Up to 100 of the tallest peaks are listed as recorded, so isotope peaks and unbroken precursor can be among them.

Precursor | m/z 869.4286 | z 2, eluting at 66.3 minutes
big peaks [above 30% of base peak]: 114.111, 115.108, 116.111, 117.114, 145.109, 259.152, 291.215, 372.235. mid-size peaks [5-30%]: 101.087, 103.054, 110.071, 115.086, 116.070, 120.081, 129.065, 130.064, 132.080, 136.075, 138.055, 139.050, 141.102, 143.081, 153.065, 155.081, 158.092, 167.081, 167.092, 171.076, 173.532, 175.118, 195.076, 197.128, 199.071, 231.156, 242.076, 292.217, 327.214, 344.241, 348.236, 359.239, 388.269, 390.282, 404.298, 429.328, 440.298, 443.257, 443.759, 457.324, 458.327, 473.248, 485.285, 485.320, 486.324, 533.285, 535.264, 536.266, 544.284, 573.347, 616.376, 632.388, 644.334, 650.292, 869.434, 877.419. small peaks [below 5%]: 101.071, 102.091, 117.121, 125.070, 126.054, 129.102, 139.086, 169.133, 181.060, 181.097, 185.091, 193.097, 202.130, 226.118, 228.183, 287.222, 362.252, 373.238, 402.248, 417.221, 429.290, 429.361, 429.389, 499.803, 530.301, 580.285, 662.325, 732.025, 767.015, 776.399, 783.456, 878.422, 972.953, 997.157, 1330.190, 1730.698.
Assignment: [iTRAQ4plex]-NLLFNDNTEC[Propionamide]LAR, probability 0.90
Calculated monoisotopic mass: 1736.8638 Da
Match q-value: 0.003
From protein: Lactotransferrin (LTF, P02788)
Location: 659-671
Organism: Homo sapiens
Marked peaks: tag reporter = 114.111; tag reporter = 115.108; tag reporter = 116.111; tag reporter = 117.114; tag reporter = 117.121; immonium F = 120.081; tag ion = 145.109; y1-NH3 = 158.092; y1 = 175.118; a1 = 231.156; b1 = 259.152; a2 = 344.241; y3 = 359.239; b2 = 372.235; b2 13C = 373.238; a3 = 457.324; a3 13C = 458.327; b3 = 485.320; b3 13C = 486.324; y4 = 533.285; b4 = 632.388; y5 = 662.325; parent(2+) = 869.434; y7 = 877.419; y7 13C = 878.422

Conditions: Biological source: Homo sapiens. Experimental condition: material: brain vessel tissue; groups in itraq mix: control and three intracranial aneurysm subgroups (pooled). Protein digestion was performed with trypsin. Setup: LTQ Orbitrap, HCD.